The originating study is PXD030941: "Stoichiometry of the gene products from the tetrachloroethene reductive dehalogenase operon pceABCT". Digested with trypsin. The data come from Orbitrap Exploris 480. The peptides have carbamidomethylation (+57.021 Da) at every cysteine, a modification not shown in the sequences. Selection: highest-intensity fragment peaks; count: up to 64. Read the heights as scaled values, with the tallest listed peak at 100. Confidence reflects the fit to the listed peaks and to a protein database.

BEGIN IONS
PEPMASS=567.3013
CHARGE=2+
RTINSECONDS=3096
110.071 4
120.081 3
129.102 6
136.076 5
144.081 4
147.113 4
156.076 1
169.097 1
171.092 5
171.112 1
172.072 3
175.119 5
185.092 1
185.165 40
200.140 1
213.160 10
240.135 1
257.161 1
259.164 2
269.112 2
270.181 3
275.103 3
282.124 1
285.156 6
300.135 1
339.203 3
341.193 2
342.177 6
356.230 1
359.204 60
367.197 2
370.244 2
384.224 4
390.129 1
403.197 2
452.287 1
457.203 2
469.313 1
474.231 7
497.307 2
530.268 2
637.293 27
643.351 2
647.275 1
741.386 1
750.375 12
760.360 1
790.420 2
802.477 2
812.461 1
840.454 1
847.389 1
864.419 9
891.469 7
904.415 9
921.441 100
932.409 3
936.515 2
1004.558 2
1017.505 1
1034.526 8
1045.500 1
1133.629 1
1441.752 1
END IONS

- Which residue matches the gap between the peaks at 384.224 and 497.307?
  The residue matching the gap of 113.083 is leucine or isoleucine (L/I), residue mass 113.084.

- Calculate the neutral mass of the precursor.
  A neutral mass of 1132.588 Da follows from (m/z − 1.00728) × 2.

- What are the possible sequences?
  VIGNIYDPSR 0.99

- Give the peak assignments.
  imm Y (136.08) | int(IG) (171.11) | int(GN) (172.07) | y1 (175.12) | int(PS) (185.09) | a2 (185.17) | b2 (213.16) | b3 (270.18) | int(IGN) (285.16) | y3-H2O (341.19) | y3-NH3 (342.18) | a4 (356.23) | y3 (359.20) | b4-NH3 (367.20) | b4 (384.22) | y4-NH3 (457.20) | a5 (469.31) | y4 (474.23) | b5 (497.31) | y5 (637.29) | b6-NH3 (643.35) | y6 (750.38) | y7-NH3 (847.39) | y7 (864.42) | y8-NH3 (904.42) | y8 (921.44) | y9-NH3 (1017.51) | y9 (1034.53)

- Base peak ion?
  The ion y8 gives the peak at m/z 921.441; it corresponds to the last 8 residues (GNIYDPSR), charge 1+.

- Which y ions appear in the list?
  y1, y3, y4, y5, y6, y7, y8 and y9.